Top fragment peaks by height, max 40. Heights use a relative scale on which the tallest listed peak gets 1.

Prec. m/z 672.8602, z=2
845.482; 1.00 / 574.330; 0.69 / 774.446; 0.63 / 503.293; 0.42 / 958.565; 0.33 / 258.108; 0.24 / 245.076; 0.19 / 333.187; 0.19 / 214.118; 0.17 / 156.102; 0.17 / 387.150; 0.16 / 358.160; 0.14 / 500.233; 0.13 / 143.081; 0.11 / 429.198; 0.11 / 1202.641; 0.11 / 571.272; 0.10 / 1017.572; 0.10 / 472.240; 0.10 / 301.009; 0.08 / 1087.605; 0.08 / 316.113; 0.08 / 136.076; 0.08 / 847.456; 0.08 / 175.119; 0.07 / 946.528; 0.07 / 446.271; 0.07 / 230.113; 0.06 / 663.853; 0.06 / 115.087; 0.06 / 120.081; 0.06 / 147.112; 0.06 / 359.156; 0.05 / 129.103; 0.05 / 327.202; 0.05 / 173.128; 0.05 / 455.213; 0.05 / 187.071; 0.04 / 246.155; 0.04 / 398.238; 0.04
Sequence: AADELAK[+72.0211]AGISAR (probable)
Molecular formula: C56H97N17O21; Theoretical neutral mass: 1343.7045 Da; Precursor mass error: +1.0 ppm; Bonds covered: 11 of 12; Observed mass: 1343.706 Da
Marked peaks:
175.119 y1
246.155 y2
333.187 y3
446.271 y4
503.293 y5
574.330 y6
774.446 y7
845.482 y8
958.565 y9
1087.605 y10
1202.641 y11
143.081 b2
258.108 b3
387.150 b4
500.233 b5
571.272 b6
115.087 a2
230.113 a3
359.156 a4
472.240 a5
663.853 parent-H2O(2+)
187.071 AD internal
245.076 DE internal
316.113 ADE internal
358.160 DEL internal
429.198 ADEL internal

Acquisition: This sample is of Frankliniella sp. BIOUG14947-G11 origin. Experimental condition: material: whole insect; extract: anti-lactyllysine immunoaffinity enrichment. The enzyme used for digestion was trypsin. The mass spectrometer used was Q Exactive HF, with HCD as the fragmentation method.